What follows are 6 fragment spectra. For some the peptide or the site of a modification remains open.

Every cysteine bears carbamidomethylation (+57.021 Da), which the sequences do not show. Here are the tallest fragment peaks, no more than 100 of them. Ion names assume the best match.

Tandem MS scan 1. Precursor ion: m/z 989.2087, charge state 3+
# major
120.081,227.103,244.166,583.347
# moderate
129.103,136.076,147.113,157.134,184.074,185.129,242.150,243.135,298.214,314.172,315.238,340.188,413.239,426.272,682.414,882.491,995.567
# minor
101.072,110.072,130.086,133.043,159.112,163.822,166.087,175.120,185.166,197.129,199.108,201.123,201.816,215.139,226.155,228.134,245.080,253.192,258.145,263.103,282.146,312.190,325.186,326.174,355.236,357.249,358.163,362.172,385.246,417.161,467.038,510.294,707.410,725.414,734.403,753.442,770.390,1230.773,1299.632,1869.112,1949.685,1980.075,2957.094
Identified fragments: 147.113 y1 +K | 244.166 y2 +P | 357.249 y3 +I | 583.347 y5 +PE | 682.414 y6 +V | 753.442 y7 +A | 882.491 y8 +E | 995.567 y9 +I | 185.129 b2 +AL | 298.214 b3 +L | 426.272 b4 +Q | 725.414 b7 +PTT | 129.103 y1-H2O | 130.086 y1-NH3 | 226.155 y2-H2O | 707.410 b7-H2O | 157.134 a2 | 197.129 internal-VP | 199.108 internal-PT | 215.139 internal-TI | 227.103 internal-PE | 242.150 internal-LQ | 243.135 internal-LE | 263.103 internal-DF | 314.172 internal-IEA | 326.174 internal-VPE | 340.188 internal-PEI | 355.236 internal-LLQ | 358.163 internal-LED | 362.172 internal-VDF | 413.239 internal-PTTI | 417.161 internal-DSVD | 101.072 immonium Q | 120.081 immonium F
Candidates:
1. ALLQPTTILEDLDSVDFVIEAVPEIPK, high
Bond coverage: 12 of 26; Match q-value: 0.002; Protein's organism: Neurospora crassa; Stretches of unproven order: A1-L2, P5-T7, I8-V18, P23-E24

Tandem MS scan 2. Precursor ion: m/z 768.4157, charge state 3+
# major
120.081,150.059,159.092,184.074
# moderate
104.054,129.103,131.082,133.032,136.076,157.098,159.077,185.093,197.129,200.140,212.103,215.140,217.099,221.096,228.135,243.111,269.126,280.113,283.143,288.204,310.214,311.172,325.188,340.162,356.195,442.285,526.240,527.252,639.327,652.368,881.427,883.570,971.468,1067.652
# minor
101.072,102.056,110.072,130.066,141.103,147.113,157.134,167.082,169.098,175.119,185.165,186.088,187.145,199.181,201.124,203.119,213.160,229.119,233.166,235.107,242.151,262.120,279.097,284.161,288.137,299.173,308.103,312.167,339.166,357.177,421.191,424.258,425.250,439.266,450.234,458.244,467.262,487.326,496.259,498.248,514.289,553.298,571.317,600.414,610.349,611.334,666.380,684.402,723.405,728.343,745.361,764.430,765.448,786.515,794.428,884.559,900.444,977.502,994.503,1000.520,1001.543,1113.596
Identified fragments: none made
Candidates: no peptide assigned

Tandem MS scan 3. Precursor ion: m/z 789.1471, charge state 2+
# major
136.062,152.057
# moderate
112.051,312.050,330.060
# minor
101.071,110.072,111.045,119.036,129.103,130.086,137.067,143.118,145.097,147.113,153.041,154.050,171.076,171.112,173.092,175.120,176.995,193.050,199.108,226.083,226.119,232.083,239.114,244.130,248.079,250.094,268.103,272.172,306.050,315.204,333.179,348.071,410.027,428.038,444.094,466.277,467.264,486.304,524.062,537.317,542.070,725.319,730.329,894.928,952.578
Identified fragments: none made
Candidates: unassigned

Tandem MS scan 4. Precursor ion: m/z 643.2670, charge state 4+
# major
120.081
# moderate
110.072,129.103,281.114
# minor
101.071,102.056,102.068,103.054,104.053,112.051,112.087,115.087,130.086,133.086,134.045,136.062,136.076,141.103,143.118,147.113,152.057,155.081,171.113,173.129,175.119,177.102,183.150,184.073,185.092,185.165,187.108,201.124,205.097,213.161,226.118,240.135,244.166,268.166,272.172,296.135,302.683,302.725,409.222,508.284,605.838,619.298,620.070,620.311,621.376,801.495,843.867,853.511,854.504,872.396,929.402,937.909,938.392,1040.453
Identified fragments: none made
Candidates: unassigned

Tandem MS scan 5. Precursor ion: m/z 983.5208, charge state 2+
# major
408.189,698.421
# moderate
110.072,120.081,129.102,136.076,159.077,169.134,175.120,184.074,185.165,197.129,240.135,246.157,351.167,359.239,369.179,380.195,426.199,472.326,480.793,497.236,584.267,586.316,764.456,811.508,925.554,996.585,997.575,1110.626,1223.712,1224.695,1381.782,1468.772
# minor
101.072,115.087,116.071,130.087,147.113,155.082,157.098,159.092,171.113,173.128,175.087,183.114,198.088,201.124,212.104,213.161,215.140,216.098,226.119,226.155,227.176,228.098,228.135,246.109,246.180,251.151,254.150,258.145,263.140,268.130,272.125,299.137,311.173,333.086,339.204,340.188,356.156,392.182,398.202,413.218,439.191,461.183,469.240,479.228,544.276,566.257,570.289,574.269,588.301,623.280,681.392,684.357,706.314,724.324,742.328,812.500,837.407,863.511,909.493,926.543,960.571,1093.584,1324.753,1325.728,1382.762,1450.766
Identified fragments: none made
Candidates: unknown

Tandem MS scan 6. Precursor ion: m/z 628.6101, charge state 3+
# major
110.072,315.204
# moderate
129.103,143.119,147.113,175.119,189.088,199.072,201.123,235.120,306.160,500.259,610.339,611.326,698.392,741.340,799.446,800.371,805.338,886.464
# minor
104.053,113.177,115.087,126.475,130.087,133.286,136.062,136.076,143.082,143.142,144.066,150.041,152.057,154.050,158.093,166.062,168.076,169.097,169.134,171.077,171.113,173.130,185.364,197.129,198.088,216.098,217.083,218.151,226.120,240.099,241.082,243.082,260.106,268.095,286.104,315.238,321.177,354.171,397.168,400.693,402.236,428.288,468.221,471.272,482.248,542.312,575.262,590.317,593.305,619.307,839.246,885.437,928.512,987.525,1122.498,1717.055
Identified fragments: 175.119 y1 +R | 306.160 y2 +M | 575.262 y5 +GPD | 800.371 y7 +PQ | 400.693 y7 2+ | 1122.498 y10 +GQH | 260.106 b2 +MQ | 397.168 b3 +H | 158.093 y1-NH3 | 243.082 b2-NH3 | 104.053 immonium M | 110.072 immonium H
Candidates:
1. MQHPHMGQHPQGPDMR, high
Bond coverage: 7 of 15; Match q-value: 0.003; Protein's organism: Neurospora crassa; Stretches of unproven order: M1-Q2, P4-M6, G7-H9, P10-Q11, G12-D14

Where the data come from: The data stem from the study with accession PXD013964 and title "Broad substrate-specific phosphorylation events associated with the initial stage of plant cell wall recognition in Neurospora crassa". Sample species: Neurospora crassa. The enzyme used for digestion was trypsin. Note that the instrument was Q Exactive.